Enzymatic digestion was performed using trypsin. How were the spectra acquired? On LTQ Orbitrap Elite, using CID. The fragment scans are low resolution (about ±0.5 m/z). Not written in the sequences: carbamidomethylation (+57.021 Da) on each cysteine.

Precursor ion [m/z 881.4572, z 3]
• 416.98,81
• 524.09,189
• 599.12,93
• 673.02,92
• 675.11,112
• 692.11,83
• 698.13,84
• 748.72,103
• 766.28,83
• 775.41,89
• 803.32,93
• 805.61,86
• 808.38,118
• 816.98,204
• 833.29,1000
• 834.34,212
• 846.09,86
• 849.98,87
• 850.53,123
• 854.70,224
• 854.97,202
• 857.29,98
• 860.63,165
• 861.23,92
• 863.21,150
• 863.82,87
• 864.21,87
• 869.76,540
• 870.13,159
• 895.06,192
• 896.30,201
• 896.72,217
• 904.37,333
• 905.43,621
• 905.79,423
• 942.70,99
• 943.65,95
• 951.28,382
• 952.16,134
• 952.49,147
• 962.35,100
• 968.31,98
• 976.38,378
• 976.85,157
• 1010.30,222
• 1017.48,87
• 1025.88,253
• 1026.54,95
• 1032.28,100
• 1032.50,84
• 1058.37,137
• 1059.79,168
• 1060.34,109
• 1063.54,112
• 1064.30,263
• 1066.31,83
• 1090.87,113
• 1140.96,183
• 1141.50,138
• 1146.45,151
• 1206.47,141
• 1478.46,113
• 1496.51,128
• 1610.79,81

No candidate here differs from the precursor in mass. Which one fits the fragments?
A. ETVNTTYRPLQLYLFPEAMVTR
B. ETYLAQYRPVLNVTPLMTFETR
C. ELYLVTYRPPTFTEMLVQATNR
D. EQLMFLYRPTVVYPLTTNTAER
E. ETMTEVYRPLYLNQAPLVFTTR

Choose E, ETMTEVYRPLYLNQAPLVFTTR.

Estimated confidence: 0.99
Peak identities: 524.09 y4; 692.11 b11++; 748.72 b12++; 805.61 b13++; 816.98 y14++; 833.29 y7; 834.34 y7 iso1; 869.76 b14++; 895.06 y15++; 896.30 b15-H2O++; 904.37 y8; 905.43 b15++; 976.38 y16++; 1010.30 b8; 1025.88 y17++; 1032.50 y9; 1059.79 b18++; 1140.96 y19++; 1146.45 y10; 1206.47 y20++; 1496.51 b12; 1610.79 b13